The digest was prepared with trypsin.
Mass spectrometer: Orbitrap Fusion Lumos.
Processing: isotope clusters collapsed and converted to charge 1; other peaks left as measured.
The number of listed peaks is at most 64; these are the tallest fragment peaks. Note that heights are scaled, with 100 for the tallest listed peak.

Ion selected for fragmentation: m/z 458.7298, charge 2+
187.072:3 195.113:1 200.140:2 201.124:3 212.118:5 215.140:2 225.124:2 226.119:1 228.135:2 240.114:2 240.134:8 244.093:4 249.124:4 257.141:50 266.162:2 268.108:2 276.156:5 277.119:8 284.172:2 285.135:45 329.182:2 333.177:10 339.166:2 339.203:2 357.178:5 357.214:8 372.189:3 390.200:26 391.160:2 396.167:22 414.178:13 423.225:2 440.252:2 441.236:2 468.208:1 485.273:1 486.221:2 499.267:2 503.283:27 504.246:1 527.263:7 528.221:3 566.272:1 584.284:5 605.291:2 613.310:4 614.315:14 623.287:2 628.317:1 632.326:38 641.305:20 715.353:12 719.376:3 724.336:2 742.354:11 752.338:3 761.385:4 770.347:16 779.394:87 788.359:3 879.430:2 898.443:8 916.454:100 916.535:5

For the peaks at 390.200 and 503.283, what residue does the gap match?
The match is leucine or isoleucine (L/I): gap 113.083, residue mass 113.084.

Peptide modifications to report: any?
The answer is no.

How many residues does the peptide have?
It has 8 residues.

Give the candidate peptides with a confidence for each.
HFELGGEK (0.99)

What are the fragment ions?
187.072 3 GE internal
195.113 1 ?
200.140 2 ?
201.124 3 ?
212.118 5 ?
215.140 2 ?
225.124 2 ?
226.119 1 ?
228.135 2 LGG internal
240.114 2 ?
240.134 8 ?
244.093 4 GGE internal
249.124 4 FE-CO internal
257.141 50 a2
266.162 2 ?
268.108 2 ?
276.156 5 y2
277.119 8 FE internal
284.172 2 ?
285.135 45 b2
329.182 2 ?
333.177 10 y3
339.166 2 ?
339.203 2 ?
357.178 5 ELGG internal
357.214 8 ?
372.189 3 y4-H2O
390.200 26 y4
391.160 2 ?
396.167 22 b3-H2O
414.178 13 b3
423.225 2 ?
440.252 2 ?
441.236 2 ?
468.208 1 ?
485.273 1 y5-H2O
486.221 2 ?
499.267 2 a4
503.283 27 y5
504.246 1 ?
527.263 7 b4
528.221 3 ?
566.272 1 b5-H2O
584.284 5 b5
605.291 2 ?
613.310 4 a6
614.315 14 y6-H2O
623.287 2 ?
628.317 1 ?
632.326 38 y6
641.305 20 b6
715.353 12 ?
719.376 3 ?
724.336 2 ?
742.354 11 a7
752.338 3 b7-H2O
761.385 4 y7-H2O
770.347 16 b7
779.394 87 y7
788.359 3 ?
879.430 2 ?
898.443 8 ?
916.454 100 p
916.535 5 ?

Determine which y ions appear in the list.
y2, y3, y4, y5, y6 and y7.